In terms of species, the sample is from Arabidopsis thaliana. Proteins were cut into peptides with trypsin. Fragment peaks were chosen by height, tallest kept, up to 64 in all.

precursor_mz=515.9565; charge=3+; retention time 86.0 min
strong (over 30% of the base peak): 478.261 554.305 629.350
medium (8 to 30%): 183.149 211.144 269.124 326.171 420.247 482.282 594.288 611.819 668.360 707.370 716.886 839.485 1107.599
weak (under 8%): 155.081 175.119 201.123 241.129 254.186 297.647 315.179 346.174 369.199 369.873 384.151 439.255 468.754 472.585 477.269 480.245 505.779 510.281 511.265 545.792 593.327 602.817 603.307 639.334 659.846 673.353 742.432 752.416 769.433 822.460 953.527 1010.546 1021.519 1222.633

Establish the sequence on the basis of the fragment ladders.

Neutral precursor mass: 1544.848 Da, from m/z 515.9565 at charge 3+.

y ladder, read from the C-terminal end, beginning with water plus a proton (19.018):
y1 175.119: +156.101 = R
y2 369.199: +194.080 = H(+57.02)
y3 482.282: +113.083 = L/I
y4 629.350: +147.068 = F
y5 742.432: +113.082 = L/I
y6 839.485: +97.053 = P
y7 953.527: +114.042 = N
y8 1010.546: +57.019 = G
y9 1107.599: +97.053 = P
y10 1222.633: +115.034 = D
Gap from the last y ion to MH+: 323.22 = an unread stretch

Reading the b ions from the N-terminus, with a proton (1.007) as the start:
b2 211.144: +210.137 = perhaps L/I + P (order unknown)
b4 439.255: +228.111 = perhaps D + L/I, or E + V, or M + P (order unknown)
b6 593.327: +154.072 = perhaps G + P (order unknown)
b7 707.370: +114.043 = N

Between the cleavages of b 211.144 and y 1222.633, by the precursor mass: 113.09 = L/I

What the steps support is [gap 210.137]LDPGNPLFLH[+57.0215]R; they leave the rest open. Mass does not tell L from I, so L stands for either.

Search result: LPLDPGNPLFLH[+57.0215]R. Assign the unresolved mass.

210.137 = LP (calculated 210.137)
Total: 1544.846 Da calculated, 1544.848 Da from the precursor.

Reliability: 90%
Interpreted peaks: {"554.305": "y9++", "478.261": "y12+++", "629.350": "y4+", "611.819": "y10++", "839.485": "y6+", "183.149": "a2+", "707.370": "b7+", "668.360": "y11++", "326.171": "internal PLD", "211.144": "b2+", "420.247": "y6++", "716.886": "y12++", "594.288": "internal PLDPGN", "269.124": "internal PGN", "482.282": "y3+", "1107.599": "y9+", "439.255": "b4+", "742.432": "y5+", "505.779": "y8++", "545.792": "y9-NH3++", "477.269": "y7++", "1010.546": "y8+", "603.307": "y10-NH3++", "384.151": "internal DPGN", "315.179": "y4++", "659.846": "y11-NH3++", "369.199": "y2+", "953.527": "y7+", "593.327": "b6+", "155.081": "internal PG", "175.119": "y1+", "510.281": "prec-NH3+++", "822.460": "y6-NH3+", "602.817": "y10-H2O++", "1222.633": "y10+", "480.245": "internal PLDPG", "468.754": "y7-NH3++"}